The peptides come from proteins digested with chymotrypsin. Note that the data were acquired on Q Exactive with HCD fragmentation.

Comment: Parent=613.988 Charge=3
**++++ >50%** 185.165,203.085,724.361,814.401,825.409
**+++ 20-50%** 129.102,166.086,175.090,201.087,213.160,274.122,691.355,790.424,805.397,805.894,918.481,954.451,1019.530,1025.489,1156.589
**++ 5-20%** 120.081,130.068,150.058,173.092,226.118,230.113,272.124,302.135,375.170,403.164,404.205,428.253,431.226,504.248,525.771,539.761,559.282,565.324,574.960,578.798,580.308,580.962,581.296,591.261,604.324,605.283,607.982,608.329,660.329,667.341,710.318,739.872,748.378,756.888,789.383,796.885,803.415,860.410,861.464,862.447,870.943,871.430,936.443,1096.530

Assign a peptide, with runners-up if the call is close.
VIDNNKHTGAVSARNIM, probability 0.99

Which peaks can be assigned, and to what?
150.058  y1
604.324  y5
691.355  y6
790.424  y7
861.464  y8
918.481  y9
1019.530  y10
1156.589  y11
578.798  y11++
756.888  y14++
814.401  y15++
870.943  y16++
580.962  y16+++
213.160  b2
525.771  b10++
748.378  y14-NH3++
805.397  y15-H2O++
805.894  y15-NH3++
667.341  b6-NH3
803.415  b7-H2O
185.165  a2
607.982  parent-H2O+++
230.113  int(TGA)
581.296  y16+++ M+1